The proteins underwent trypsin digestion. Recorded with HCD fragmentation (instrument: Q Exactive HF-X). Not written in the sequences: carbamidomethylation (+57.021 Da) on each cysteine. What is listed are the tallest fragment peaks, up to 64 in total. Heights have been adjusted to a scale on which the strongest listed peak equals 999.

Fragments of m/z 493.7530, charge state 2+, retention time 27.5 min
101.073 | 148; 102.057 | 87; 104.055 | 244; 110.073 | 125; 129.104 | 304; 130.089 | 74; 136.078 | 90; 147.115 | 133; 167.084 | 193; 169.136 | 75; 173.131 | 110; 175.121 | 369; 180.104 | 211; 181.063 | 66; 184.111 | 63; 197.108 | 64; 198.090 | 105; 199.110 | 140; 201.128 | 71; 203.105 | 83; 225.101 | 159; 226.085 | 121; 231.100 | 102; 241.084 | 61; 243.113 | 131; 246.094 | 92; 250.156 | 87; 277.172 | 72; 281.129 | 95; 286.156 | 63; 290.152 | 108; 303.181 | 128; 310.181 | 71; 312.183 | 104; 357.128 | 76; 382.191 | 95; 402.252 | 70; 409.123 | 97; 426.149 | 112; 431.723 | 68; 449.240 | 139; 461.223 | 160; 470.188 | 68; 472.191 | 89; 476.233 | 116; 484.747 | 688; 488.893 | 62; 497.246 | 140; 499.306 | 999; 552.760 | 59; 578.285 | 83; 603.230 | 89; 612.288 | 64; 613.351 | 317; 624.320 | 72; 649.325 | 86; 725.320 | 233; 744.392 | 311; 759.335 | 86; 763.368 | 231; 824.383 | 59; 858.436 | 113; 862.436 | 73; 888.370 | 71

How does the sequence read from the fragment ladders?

Precursor m/z 493.7530, charge 2+, neutral mass 985.491 Da.

Here is the y series, read from the C-terminus and starting from water plus a proton (19.018):
y1 175.121: +156.103 = R
y2 303.181: +128.060 = Q
y3 402.252: +99.071 = V
y4 499.306: +97.054 = P
y5 613.351: +114.045 = N
y6 744.392: +131.041 = M
y7 858.436: +114.044 = N
MH+ - last y ion: 128.06 = Q

The match is the peptide QNMNPVQR. Its calculated mass is 985.476 Da.

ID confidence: 99%
Marked peaks:
499.306 → y4
484.747 → precursor-H2O 2+
175.121 → y1
613.351 → y5
744.392 → y6
104.055 → immonium M
225.101 → b2-H2O
101.073 → a1
243.113 → b2
303.181 → y2
226.085 → b2-NH3
858.436 → y7
246.094 → NM internal
250.156 → y4 2+
357.128 → b3-NH3
402.252 → y3
470.188 → b4-H2O
286.156 → y2-NH3